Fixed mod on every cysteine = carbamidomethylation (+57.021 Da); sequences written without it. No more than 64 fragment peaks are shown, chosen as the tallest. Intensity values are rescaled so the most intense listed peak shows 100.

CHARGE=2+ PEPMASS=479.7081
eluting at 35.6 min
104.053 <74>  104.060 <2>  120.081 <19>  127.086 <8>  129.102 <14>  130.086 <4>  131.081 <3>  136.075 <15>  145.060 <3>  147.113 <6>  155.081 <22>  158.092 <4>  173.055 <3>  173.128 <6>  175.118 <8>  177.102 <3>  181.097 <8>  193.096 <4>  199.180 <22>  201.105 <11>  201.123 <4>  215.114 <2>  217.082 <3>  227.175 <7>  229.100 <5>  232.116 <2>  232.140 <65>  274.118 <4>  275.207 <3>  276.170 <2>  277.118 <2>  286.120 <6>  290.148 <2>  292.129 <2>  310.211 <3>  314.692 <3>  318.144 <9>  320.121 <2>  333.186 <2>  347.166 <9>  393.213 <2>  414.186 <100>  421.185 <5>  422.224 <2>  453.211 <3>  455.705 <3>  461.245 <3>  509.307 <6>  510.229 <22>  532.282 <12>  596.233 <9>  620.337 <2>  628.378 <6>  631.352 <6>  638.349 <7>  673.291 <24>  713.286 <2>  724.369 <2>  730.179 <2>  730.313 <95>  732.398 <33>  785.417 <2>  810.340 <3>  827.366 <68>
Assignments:
m/z 104.053: imm M
m/z 127.086: int. PG-CO
m/z 136.075: imm Y
m/z 145.060: int. DG-CO
m/z 155.081: int. PG
m/z 158.092: y1-NH3
m/z 173.055: int. DG
m/z 175.118: y1
m/z 201.105: a2
m/z 215.114: y2-NH3
m/z 229.100: b2
m/z 232.140: y2
m/z 286.120: b3
m/z 318.144: int. PGY
m/z 347.166: y3
m/z 414.186: y7²⁺
m/z 510.229: y4
m/z 596.233: int. PGYYD
m/z 673.291: y5
m/z 713.286: y6-NH3
m/z 730.313: y6
m/z 810.340: y7-NH3
m/z 827.366: y7
ID: MPGYYDGR (99%)
PTMs: none | Molecular formula: C42H59N11O13S | Order not fixed by the main ion series: none

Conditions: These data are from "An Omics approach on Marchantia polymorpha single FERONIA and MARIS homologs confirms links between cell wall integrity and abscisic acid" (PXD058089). The material is from Marchantia polymorpha. Recorded for this sample: run type: fraction series; material: thallus with rhizoids; pooled conditions: Tak-1, Tak-2, Mpfer-1, Mpmri-1; extract: strong cation exchange fractionation; fraction: SCX fraction 5. Digestion was done with trypsin. Mass spectrometer Q Exactive Plus, fragmentation HCD.